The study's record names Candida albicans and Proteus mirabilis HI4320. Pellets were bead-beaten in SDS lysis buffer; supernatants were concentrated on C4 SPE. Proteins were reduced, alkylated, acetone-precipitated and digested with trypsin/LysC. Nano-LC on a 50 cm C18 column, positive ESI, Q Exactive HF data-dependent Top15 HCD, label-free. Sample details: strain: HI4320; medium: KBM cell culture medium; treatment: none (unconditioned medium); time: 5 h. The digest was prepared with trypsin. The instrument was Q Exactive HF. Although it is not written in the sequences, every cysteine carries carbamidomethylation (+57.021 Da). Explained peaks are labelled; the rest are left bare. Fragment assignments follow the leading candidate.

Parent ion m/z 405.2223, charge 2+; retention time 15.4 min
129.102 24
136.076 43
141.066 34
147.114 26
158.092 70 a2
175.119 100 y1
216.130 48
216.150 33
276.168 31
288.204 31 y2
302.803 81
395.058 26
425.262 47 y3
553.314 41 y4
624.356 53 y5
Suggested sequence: NAAQHLR 0.99
PTMs: none
Calculated monoisotopic mass: 808.4304 Da
Precursor mass error: -0.4 ppm
Matched intensity: 50%
Protein: Lipoprotein (PMI3692, B4EXP2)
Order not shown by the fragments: N1-A2